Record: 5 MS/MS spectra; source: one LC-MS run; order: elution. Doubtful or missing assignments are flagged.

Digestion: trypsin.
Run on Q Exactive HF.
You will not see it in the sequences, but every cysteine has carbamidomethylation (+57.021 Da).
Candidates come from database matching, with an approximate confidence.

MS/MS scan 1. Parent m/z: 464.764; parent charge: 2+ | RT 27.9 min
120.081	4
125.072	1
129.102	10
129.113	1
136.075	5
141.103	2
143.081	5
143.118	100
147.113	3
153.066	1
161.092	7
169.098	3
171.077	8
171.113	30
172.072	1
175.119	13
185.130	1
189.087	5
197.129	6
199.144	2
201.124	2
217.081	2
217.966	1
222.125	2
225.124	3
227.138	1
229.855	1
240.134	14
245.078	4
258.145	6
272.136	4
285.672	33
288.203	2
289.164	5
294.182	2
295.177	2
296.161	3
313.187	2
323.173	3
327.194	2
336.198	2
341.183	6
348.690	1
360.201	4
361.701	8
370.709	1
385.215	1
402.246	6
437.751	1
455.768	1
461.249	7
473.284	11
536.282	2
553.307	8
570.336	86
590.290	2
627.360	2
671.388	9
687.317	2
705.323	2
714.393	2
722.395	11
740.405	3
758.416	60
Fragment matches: 175.119 = y1, 289.164 = y2, 402.246 = y3, 473.284 = y4, 570.336 = y5, 285.672 = y5++, 671.388 = y6, 336.198 = y6++, 758.416 = y7, 171.113 = b2, 258.145 = b3, 272.136 = y2-NH3, 385.215 = y3-NH3, 553.307 = y5-NH3, 740.405 = y7-H2O, 370.709 = y7-H2O++, 240.134 = b3-H2O, 341.183 = b4-H2O, 143.118 = a2, 141.103 = internal PA-CO, 161.092 = internal ST-CO, 169.098 = internal PA, 171.077 = internal ST-H2O, 185.130 = internal AL, 189.087 = internal ST, 201.124 = internal IS, 129.113 = imm R
Call: GISTPALNR, very high
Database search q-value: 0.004
Observed mass: 927.513 Da

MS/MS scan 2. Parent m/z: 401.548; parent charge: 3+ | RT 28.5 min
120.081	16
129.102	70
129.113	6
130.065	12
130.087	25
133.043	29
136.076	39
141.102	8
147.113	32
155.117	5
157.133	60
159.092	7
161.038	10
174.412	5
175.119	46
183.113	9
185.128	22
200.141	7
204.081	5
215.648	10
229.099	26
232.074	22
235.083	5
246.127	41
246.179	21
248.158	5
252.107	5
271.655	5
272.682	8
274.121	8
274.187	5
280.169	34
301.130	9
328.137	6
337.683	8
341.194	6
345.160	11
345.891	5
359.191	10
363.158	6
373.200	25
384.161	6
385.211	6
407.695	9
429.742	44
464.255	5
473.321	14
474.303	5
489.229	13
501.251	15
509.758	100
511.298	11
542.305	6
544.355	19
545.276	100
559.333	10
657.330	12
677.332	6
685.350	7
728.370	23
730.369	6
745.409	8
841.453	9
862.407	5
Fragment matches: 175.119 = y1, 559.333 = y4, 280.169 = y4++, 429.742 = y7++, 509.758 = y8++, 545.276 = y9++, 185.128 = b2, 345.160 = b3, 542.305 = y4-NH3, 271.655 = y4-NH3++, 841.453 = y7-NH3, 501.251 = y8-NH3++, 157.133 = a2, 204.081 = internal AC-CO, 232.074 = internal AC, 129.113 = imm R, 133.043 = imm C(cam)
Call: LACEAVLRDR, moderate
Observed mass: 1201.622 Da

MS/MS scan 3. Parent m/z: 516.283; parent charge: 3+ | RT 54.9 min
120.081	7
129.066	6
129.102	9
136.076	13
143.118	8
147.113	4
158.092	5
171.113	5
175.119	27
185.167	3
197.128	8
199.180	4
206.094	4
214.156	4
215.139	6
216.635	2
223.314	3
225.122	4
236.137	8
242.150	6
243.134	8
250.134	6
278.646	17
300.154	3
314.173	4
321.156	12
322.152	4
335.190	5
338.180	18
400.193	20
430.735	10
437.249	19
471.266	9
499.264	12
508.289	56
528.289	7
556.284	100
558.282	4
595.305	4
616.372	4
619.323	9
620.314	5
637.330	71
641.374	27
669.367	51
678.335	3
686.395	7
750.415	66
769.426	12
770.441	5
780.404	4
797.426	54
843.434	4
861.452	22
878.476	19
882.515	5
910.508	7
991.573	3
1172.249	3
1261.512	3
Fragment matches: 175.119 = y1, 338.180 = y2, 637.330 = y5, 750.415 = y6, 878.476 = y8, 669.367 = b6, 335.190 = b6++, 797.426 = b8, 910.508 = b9, 158.092 = y1-NH3, 321.156 = y2-NH3, 619.323 = y5-H2O, 861.452 = y8-NH3, 430.735 = y8-H2O++, 780.404 = b8-NH3, 641.374 = a6, 769.426 = a8, 882.515 = a9, 129.066 = internal GA, 143.118 = internal VA-CO, 171.113 = internal VA, 242.150 = internal GAL, 300.154 = internal ALD, 136.076 = imm Y
Call: RIVADNGALDIAYR, high
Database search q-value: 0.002
Observed mass: 1545.827 Da

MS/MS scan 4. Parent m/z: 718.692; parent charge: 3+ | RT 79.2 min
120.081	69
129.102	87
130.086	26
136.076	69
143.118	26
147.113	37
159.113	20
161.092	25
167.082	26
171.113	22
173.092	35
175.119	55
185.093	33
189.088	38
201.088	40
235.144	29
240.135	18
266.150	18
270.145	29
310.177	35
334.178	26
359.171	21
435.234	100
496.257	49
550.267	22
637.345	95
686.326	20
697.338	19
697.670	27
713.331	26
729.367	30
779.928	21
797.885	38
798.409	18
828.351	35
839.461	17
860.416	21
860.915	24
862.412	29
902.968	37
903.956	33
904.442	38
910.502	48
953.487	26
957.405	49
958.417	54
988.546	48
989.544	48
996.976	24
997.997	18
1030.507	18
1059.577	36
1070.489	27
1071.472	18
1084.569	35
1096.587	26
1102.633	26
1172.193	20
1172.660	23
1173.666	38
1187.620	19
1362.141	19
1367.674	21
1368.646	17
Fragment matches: 175.119 = y1, 435.234 = y3, 550.267 = y4, 713.331 = y5, 828.351 = y6, 957.405 = y7, 1070.489 = y8, 1367.674 = y11, 189.088 = b2, 1084.569 = b10, 860.416 = b15++, 270.145 = b3-H2O, 953.487 = b9-H2O, 161.092 = a2, 136.076 = imm Y, 860.915 = b15++ 13C
Call: TSVIEKEPSILEDYDPYR, very high
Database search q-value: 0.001
Observed mass: 2153.054 Da

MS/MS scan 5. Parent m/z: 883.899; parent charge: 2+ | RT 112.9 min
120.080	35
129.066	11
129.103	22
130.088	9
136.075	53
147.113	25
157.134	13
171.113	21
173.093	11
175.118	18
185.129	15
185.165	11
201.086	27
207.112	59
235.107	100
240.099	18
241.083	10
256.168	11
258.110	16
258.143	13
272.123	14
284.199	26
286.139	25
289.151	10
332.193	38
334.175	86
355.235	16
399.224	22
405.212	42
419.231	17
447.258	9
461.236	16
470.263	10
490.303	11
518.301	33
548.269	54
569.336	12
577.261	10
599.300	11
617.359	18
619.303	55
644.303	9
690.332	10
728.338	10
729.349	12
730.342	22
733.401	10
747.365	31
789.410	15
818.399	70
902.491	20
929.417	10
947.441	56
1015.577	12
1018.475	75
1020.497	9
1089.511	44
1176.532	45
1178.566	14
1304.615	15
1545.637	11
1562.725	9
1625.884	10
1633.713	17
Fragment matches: none made
Call: none found
Observed mass: 1765.783 Da